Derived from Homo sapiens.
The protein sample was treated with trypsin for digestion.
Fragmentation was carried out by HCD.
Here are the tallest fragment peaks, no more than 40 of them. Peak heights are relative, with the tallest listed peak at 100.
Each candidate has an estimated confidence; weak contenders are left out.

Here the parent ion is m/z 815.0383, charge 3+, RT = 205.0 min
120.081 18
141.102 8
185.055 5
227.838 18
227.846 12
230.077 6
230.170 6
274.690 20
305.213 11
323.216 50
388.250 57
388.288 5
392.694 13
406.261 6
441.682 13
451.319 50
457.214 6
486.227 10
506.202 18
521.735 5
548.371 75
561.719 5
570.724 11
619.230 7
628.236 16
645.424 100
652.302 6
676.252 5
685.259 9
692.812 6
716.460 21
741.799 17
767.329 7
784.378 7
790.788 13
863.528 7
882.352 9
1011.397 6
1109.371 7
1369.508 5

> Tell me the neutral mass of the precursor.
Taking the proton mass 1.00728 off the m/z and then multiplying by 3 gives 2442.093 Da.

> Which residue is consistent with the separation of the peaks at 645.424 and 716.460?
The separation is 71.036, consistent with alanine (A) at residue mass 71.037.

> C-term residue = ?
The residue is lysine (K).

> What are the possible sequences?
(tmtpro)-T(ph)PS(ph)DDEEDNLFAPPK(tmtpro)
ID confidence: confident, 99%

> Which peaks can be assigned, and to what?
645.424 [y3] | 548.371 [y2] | 451.319 [y1] | 323.216 [y3^2] | 716.460 [y4] | 274.690 [y2^2] | 120.081 [imm(F)] | 305.213 [intact tag] | 486.227 [b1] | 882.352 [b5-98] | 1109.371 [b6] | 767.329 [b4-98] | 863.528 [y5] | 1011.397 [b6-98] | 652.302 [b3-98] | 230.077 [int DN] | 1369.508 [b9-98]

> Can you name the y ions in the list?
y1, y2, y3, y4 and y5.